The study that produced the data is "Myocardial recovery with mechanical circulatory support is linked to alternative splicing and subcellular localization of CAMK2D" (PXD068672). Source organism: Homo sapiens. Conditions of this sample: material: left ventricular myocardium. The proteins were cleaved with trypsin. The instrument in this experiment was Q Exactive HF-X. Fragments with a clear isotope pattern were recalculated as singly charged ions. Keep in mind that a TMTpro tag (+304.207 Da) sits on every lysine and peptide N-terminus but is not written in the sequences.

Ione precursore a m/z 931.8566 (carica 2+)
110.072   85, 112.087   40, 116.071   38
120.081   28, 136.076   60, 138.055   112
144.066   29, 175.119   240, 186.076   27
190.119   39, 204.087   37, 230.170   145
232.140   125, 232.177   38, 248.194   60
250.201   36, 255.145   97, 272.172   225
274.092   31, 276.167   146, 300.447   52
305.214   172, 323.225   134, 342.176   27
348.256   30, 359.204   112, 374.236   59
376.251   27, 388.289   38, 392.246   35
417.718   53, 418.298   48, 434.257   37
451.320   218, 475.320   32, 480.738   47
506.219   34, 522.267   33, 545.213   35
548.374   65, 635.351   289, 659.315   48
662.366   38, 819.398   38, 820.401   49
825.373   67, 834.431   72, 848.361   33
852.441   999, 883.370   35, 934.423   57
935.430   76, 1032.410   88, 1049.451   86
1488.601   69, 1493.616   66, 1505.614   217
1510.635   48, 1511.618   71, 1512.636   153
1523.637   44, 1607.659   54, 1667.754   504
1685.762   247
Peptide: S[Phospho]EDDDS[Phospho]DLYSPR
Certainty: very strong
Calculated monoisotopic mass: 1861.6981 Da; Precursor error: +0.3 ppm; Explained intensity: 25%; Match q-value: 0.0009; Precursor neutral mass: 1861.699 Da
Peak identities: 112.087 is immonium R-NH3 | 136.076 is immonium Y | 175.119 is y1 | 255.145 is y2-NH3 | 272.172 is y2 | 305.214 is cleaved tag | 342.176 is y3-NH3 | 359.204 is y3 | 522.267 is y4 | 635.351 is y5 | 819.398 is y7-H3PO4 | 848.361 is b5-H3PO4 | 934.423 is y8-H3PO4 | 1032.410 is y8 | 1049.451 is y9-H3PO4